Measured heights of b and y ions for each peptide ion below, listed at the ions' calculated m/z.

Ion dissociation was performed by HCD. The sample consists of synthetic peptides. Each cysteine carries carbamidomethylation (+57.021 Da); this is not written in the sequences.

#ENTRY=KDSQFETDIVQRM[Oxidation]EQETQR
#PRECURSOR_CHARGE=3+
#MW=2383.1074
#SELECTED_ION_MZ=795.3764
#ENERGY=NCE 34
175.119;1.000 [y1]
244.129;0.651 [b2]
404.225;0.444 [y3]
790.369;0.353 [y6]
717.362;0.342 [y11++]
661.326;0.332 [y5]
331.161;0.306 [b3]
331.167;0.306 [y5++]
825.399;0.260 [y13++]
951.405;0.200 [b8]
1071.000;0.187 [y17++]
963.455;0.187 [y15++]
889.921;0.169 [y14++]
303.178;0.149 [y2]
230.114;0.126 [b4++]
774.875;0.123 [y12++]
533.268;0.103 [y4]
735.331;0.092 [b6]
606.288;0.092 [b5]

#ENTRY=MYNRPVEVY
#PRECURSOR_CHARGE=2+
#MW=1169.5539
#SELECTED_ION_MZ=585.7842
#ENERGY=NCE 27
890.419;1.000 [b7]
182.081;0.466 [y1]
989.487;0.394 [b8]
445.713;0.293 [b7++]
876.457;0.246 [y7]
281.150;0.196 [y2]
761.376;0.133 [b6]
495.247;0.124 [b8++]
1039.521;0.115 [y8]
565.255;0.096 [b4]
295.111;0.062 [b2]
381.192;0.033 [b6++]
606.313;0.023 [y5]
331.658;0.012 [b5++]
410.192;0.010 [y3]
409.154;0.009 [b3]
283.131;0.007 [b4++]
662.308;0.006 [b5]

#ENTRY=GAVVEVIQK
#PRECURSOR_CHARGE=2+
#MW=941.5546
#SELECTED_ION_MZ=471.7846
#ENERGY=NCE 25
715.435;1.000 [y6]
616.366;0.764 [y5]
228.134;0.451 [b3]
407.755;0.188 [y7++]
814.503;0.176 [y7]
487.324;0.160 [y4]
129.066;0.091 [b2]
388.255;0.089 [y3]
275.171;0.082 [y2]
327.203;0.069 [b4]
358.221;0.064 [y6++]
147.113;0.063 [y1]
456.245;0.039 [b5]
555.314;0.034 [b6]
668.398;0.022 [b7]
443.274;0.005 [y8++]
796.456;0.005 [b8]

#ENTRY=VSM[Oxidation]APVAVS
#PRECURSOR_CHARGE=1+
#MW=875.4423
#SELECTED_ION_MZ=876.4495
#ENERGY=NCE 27
472.277;1.000 [y5]
672.339;0.770 [b7]
771.407;0.612 [b8]
405.180;0.499 [b4]
601.301;0.309 [b6]
502.233;0.236 [b5]
334.143;0.209 [b3]
543.314;0.195 [y6]
276.155;0.033 [y3]
690.349;0.028 [y7]
777.381;0.017 [y8]
375.224;0.008 [y4]
205.118;0.005 [y2]
187.108;0.004 [b2]